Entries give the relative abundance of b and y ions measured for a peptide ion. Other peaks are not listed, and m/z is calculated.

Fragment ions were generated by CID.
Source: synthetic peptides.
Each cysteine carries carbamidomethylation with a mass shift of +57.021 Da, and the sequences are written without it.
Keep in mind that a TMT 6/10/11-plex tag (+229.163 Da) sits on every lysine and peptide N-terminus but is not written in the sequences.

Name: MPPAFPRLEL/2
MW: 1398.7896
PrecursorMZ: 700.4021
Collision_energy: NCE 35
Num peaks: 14
361.2107 400 b1
458.2635 20 b2
471.7740 40 y8^2
513.7914 90 b7^2
520.3004 280 y9^2
570.3335 20 b8^2
626.3533 50 b4
627.3824 60 y5
634.8548 270 b9^2
773.4218 120 b5
774.4509 70 y6
845.4880 40 y7
942.5407 90 y8
1039.5935 999 y9

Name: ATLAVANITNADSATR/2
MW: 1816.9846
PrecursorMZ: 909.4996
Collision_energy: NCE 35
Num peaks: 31
276.1666 20 y2
301.2073 160 b1
402.2550 240 b2
434.2358 999 y4
515.3391 340 b3
531.7623 180 y10^2
549.2627 120 y5
586.3762 699 b4
620.2998 80 y6
685.4446 559 b5
708.8757 40 y14^2
734.3428 100 y7
756.4817 380 b6
759.3995 160 y15^2
835.3904 340 y8
870.5247 839 b7
948.4745 180 y9
983.6087 380 b8
1062.5175 340 y10
1084.6564 220 b9
1133.5546 639 y11
1198.6993 160 b10
1232.6229 519 y12
1269.7365 160 b11
1303.6600 460 y13
1384.7633 919 b12
1416.7441 180 y14
1471.7954 40 b13
1517.7919 200 y15
1542.8325 40 b14
1643.8801 300 b15

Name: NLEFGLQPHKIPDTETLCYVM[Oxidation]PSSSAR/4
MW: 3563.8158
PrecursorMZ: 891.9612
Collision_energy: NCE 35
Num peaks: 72
344.2131 34 b1
376.1738 68 y7^2
420.2201 34 y4
425.7080 11 y8^2
457.2972 23 b2
507.2521 45 y5
541.6522 148 b10^3
579.3469 193 b11^3
586.3398 114 b3
587.2550 79 y10^2
604.3049 613 y6
611.6978 11 b12^3
633.3456 45 b9^2
643.7970 34 y11^2
650.0400 454 b13^3
683.7227 34 b14^3
694.3209 11 y12^2
726.7368 193 b15^3
733.4082 68 b4
751.3403 363 y7
758.8422 11 y13^2
760.4194 238 b16^3
767.3870 11 y18^3
790.4297 159 b5
798.1141 715 b17^3
809.3660 23 y14^2
811.9746 114 b10^2
813.0733 57 y19^3
845.4242 465 y20^3
850.4088 261 y8
851.4576 885 b18^3
866.8795 45 y15^2
868.5166 318 b11^2
903.5137 79 b6
905.8121 352 b19^3
915.4058 23 y16^2
917.0430 34 b12^2
925.8051 11 y22^3
938.8349 919 b20^3
971.9479 23 y17^2
974.5565 125 b13^2
987.8467 999 b21^3
993.8350 45 y24^3
1013.4720 204 y9
1020.1976 11 b22^3
1025.0803 23 b14^2
1031.5723 238 b7
1036.8492 34 y25^3
1049.2083 23 b23^3
1074.5439 11 y26^3
1078.2190 11 b24^3
1089.6016 91 b15^2
1128.6251 11 b8
1130.9087 79 b26^3
1140.1255 68 b16^2
1150.5768 68 y18^2
1173.5027 227 y10
1196.6675 125 b17^2
1219.1063 23 y19^2
1265.6840 11 b9
1267.6327 250 y20^2
1276.6827 68 b18^2
1286.5868 34 y11
1331.6620 11 y21^2
1358.2145 102 b19^2
1387.6344 34 y12
1388.2040 23 y22^2
1407.7487 79 b20^2
1481.2664 23 b21^2
1516.6770 11 y13
1617.7247 45 y14
1829.8044 45 y16

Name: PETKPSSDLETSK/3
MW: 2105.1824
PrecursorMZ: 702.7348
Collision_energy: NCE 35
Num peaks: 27
376.2757 100 y1
456.2656 120 b2
457.7892 210 b4^2
463.3078 70 y2
504.7742 20 y7^2
506.3156 10 b5^2
548.2902 10 y8^2
549.8316 50 b6^2
557.3132 40 b3
564.3555 210 y3
593.3476 60 b7^2
596.8166 30 y9^2
650.8611 999 b8^2
693.3980 180 y4
707.4031 40 b9^2
771.9244 170 b10^2
775.4455 60 y10^2
806.4821 480 y5
822.4482 60 b11^2
825.9694 170 y11^2
865.9643 40 b12^2
890.4907 40 y12^2
914.5712 30 b4
921.5090 50 y6
1008.5411 30 y7
1192.6259 150 y9
1300.7148 20 b8

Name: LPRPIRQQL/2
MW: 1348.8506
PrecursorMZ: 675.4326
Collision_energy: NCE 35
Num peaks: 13
343.2543 320 b1
403.7761 10 b5^2
481.8267 210 b6^2
504.3091 200 y8^2
544.3202 50 y4
545.8560 180 b7^2
596.4081 400 b3
609.8853 999 b8^2
657.4042 80 y5
754.4570 250 y6
806.5450 30 b5
962.6461 60 b6
1007.6109 120 y8

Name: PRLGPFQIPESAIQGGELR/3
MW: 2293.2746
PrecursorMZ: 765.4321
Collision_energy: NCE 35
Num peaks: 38
288.2030 120 y2
375.7448 20 b5^2
386.7192 60 y7^2
449.2790 80 b6^2
465.7538 20 y9^2
474.2671 60 y4
483.3241 20 b2
513.3083 959 b7^2
530.2751 40 y10^2
531.2885 140 y5
569.8503 739 b8^2
578.8015 280 y11^2
618.3767 140 b9^2
635.3435 180 y12^2
653.4296 120 b4
659.3471 240 y6
682.8980 260 b10^2
699.3728 220 y13^2
726.4141 340 b11^2
750.4824 999 b5
772.4312 140 y7
818.4746 240 b13^2
821.4334 120 y15^2
843.4683 180 y8
882.5039 220 b14^2
897.5508 140 b6
906.4861 60 y17^2
911.0146 140 b15^2
930.5003 240 y9
939.5254 120 b16^2
984.5367 60 y18^2
1004.0467 380 b17^2
1025.6094 280 b7
1059.5430 160 y10
1060.5887 260 b18^2
1138.6935 400 b8
1156.5957 799 y11
1269.6797 40 y12

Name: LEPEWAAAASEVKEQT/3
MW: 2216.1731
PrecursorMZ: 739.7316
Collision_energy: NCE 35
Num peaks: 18
248.1241 13 y2
377.1667 27 y3
472.2969 27 b2
560.8060 13 y8^2
596.3246 27 y9^2
631.8431 67 y10^2
667.3617 162 y11^2
698.3922 67 b4
833.4930 148 y5
884.4716 94 b5
921.0141 999 b13^2
955.5087 54 b6
962.5356 40 y6
985.5354 634 b14^2
1026.5458 54 b7
1049.5676 121 y7
1097.5829 40 b8
1168.6200 54 b9

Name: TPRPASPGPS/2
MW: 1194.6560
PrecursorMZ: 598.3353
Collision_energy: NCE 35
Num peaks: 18
203.1026 193 y2
260.1241 68 y3
331.2179 318 b1
357.1768 386 y4
376.7345 79 b5^2
420.2505 227 b6^2
433.2299 11 y9^2
444.2089 102 y5
468.7769 79 b7^2
497.2876 272 b8^2
515.2460 23 y6
545.8140 193 b9^2
612.2988 45 y7
752.4617 45 b5
768.3999 34 y8
839.4937 159 b6
865.4526 999 y9
993.5679 102 b8

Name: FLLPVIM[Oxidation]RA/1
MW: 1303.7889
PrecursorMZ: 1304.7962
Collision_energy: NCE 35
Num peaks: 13
377.2386 40 b1
490.3227 150 b2
506.2755 20 y4
603.4067 599 b3
605.3439 10 y5
700.4595 40 b4
702.3967 70 y6
799.5280 250 b5
815.4808 70 y7
912.6120 390 b6
928.5648 50 y8
1059.6473 110 b7
1215.7485 999 b8